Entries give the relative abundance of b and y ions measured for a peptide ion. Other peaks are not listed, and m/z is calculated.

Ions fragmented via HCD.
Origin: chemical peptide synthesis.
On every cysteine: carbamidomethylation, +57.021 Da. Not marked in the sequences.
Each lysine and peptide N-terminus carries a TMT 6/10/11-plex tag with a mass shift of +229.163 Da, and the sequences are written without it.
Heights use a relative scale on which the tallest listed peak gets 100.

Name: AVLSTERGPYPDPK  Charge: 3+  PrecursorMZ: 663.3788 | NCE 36
301.207:10 = b1
343.208:2 = y4++
376.276:6 = y1
400.276:9 = b2
473.328:100 = y2
493.795:9 = b7++
513.360:6 = b3
522.306:2 = b8++
579.827:5 = y8++
588.355:1 = y3
600.392:4 = b4
644.348:1 = y9++
652.364:4 = b10++
685.408:10 = y4
700.890:1 = b11++
701.440:3 = b5
738.388:3 = y11++
758.404:93 = b12++
794.930:4 = y12++
830.482:5 = b6
844.464:5 = y13++
848.472:2 = y5
945.524:2 = y6
1002.546:3 = y7
1287.689:3 = y9
1515.800:3 = b12

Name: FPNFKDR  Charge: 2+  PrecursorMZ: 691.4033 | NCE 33
175.119:78 = y1
290.146:3 = y2
377.239:100 = b1
474.291:2 = b2
503.288:31 = y6++
546.834:3 = b5++
588.334:3 = b3
604.347:67 = b6++
647.404:4 = y3
735.403:3 = b4
794.472:3 = y4
908.515:3 = y5
1005.568:66 = y6
1207.688:28 = b6

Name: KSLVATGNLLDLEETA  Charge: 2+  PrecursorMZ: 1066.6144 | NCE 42
191.103:6 = y2
587.428:17 = b1
615.385:100 = b8++
671.927:16 = b9++
674.460:13 = b2
728.469:4 = b10++
785.982:13 = b11++
787.544:17 = b3
886.613:17 = b4
957.650:11 = b5
1058.697:3 = b6
1115.719:3 = b7
1229.762:10 = b8
1342.846:2 = b9

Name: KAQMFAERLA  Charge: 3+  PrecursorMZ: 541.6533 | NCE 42
203.139:13 = y2
294.218:33 = b1++
329.736:20 = b2++
359.240:36 = y3
393.766:100 = b3++
459.286:80 = b4++
488.283:8 = y4
532.820:65 = b5++
559.320:18 = y5
568.339:39 = b6++
587.428:8 = b1
632.860:31 = b7++
658.465:3 = b2
706.388:18 = y6
786.524:5 = b3
837.429:13 = y7
917.564:3 = b4
965.487:10 = y8
1036.524:15 = y9
1064.633:2 = b5
1135.670:1 = b6